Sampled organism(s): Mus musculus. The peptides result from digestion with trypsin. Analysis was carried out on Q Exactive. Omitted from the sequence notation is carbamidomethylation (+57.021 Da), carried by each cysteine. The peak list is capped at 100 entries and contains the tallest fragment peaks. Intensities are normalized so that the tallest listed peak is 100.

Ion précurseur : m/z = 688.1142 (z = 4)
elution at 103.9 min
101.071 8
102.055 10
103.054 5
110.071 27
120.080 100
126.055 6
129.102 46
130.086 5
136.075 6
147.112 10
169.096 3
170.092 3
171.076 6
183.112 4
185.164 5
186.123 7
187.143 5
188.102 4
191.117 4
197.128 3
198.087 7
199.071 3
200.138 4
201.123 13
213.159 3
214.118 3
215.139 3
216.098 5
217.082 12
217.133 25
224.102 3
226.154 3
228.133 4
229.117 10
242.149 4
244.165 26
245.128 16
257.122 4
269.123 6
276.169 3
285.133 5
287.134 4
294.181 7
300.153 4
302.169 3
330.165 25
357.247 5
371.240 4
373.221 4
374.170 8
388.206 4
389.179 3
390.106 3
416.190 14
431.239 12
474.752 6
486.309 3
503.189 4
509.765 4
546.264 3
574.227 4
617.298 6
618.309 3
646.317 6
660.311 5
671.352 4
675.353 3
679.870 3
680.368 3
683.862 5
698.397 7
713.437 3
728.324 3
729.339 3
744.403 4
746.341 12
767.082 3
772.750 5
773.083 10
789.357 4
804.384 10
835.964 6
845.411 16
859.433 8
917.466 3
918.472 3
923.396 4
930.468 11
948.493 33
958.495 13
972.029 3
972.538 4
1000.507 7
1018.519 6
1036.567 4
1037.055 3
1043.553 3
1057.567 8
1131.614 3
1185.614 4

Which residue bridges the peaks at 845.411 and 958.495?
The difference is 113.084, which corresponds to leucine or isoleucine (L/I), residue mass 113.084.

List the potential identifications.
{"QSAFPFESGKPFKIQVLVEADHFK": "99%"}

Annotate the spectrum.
[(147.112, "y1"), (294.181, "y2"), (431.239, "y3"), (546.264, "y4"), (617.298, "y5"), (746.341, "y6"), (845.411, "y7"), (958.495, "y8"), (1057.567, "y9"), (1185.614, "y10"), (835.964, "y14++"), (972.029, "y17++"), (1036.567, "y18++"), (772.750, "y20+++"), (216.098, "b2"), (287.134, "b3"), (129.102, "y1-H2O"), (130.086, "y1-NH3"), (276.169, "y2-H2O"), (300.153, "y5-H2O++"), (728.324, "y6-H2O"), (198.087, "b2-H2O"), (199.071, "b2-NH3"), (269.123, "b3-H2O"), (416.190, "b4-H2O"), (660.311, "b6-H2O"), (789.357, "b7-H2O"), (101.071, "a1"), (188.102, "a2"), (683.862, "parent-NH3++++"), (373.221, "KPF internal"), (374.170, "PFE internal"), (486.309, "PFKI internal"), (646.317, "PFESGK internal"), (713.437, "PFKIQV internal"), (102.055, "E immonium"), (110.071, "H immonium"), (120.080, "F immonium"), (773.083, "y20+++ isotope"), (972.538, "y17++ isotope")]